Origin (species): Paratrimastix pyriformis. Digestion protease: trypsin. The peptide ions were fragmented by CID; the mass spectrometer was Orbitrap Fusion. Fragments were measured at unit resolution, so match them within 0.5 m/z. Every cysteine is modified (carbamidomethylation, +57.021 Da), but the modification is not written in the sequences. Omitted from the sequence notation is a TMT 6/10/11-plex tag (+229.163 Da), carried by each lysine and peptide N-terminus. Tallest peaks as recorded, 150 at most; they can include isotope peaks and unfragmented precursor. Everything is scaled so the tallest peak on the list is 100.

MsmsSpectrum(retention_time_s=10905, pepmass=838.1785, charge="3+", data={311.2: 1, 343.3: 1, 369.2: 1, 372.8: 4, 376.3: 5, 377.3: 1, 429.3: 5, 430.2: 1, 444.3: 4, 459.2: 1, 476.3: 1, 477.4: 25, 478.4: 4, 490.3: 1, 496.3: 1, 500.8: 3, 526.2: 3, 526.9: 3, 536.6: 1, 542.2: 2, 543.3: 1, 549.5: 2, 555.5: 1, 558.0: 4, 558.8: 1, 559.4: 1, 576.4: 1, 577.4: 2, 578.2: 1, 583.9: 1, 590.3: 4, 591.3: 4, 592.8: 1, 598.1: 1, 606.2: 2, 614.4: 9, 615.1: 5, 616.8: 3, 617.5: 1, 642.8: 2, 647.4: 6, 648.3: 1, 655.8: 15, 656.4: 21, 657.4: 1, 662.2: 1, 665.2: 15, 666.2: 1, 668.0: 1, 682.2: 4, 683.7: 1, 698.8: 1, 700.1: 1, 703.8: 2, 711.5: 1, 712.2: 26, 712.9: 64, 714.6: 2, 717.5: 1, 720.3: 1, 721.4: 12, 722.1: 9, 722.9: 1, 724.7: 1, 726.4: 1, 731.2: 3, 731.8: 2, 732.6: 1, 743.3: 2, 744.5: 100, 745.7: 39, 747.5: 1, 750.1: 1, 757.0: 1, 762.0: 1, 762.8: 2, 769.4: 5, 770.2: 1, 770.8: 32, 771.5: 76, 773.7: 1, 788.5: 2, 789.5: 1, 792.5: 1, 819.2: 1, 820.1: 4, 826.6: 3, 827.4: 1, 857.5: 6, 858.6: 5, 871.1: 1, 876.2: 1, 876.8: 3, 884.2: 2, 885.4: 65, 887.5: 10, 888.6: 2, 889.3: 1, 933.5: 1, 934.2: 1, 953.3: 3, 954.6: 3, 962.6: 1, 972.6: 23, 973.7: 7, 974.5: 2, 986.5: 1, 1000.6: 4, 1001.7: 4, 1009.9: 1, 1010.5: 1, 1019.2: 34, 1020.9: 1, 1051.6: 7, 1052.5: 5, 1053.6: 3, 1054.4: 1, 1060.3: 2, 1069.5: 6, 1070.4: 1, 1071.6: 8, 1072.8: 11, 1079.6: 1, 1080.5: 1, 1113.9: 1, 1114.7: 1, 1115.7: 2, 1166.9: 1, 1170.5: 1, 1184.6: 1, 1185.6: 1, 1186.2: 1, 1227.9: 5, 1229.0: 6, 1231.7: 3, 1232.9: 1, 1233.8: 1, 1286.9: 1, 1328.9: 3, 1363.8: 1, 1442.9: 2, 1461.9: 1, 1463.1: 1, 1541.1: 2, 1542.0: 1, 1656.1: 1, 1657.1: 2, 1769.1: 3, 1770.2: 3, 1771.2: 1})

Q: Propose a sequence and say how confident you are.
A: IFSPNVLNLTLVDLPGITK
Est. probability: 99%

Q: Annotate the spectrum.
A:
376.3  y1
477.4  y2
590.3  y3
647.4  y4
744.5  y5
372.8  y5++
857.5  y6
429.3  y6++
972.6  y7
1071.6  y8
788.5  b5
887.5  b6
1000.6  b7
614.4  b9++
1328.9  b10
665.2  b10++
721.4  b11++
1541.1  b12
770.8  b12++
1769.1  b14
885.4  b14++
954.6  y7-H2O
656.4  b4-H2O
655.8  b10-H2O++
377.3  y1 13C
478.4  y2 13C
648.3  y4 13C
657.4  b4-H2O 13C
888.6  b6 13C
973.7  y7 13C
1542.0  b12 13C
1770.2  b14 13C

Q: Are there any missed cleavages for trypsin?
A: No.

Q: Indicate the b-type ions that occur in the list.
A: b5, b6, b7, b9, b10, b11, b12 and b14.

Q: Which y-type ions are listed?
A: y1, y2, y3, y4, y5, y6, y7 and y8.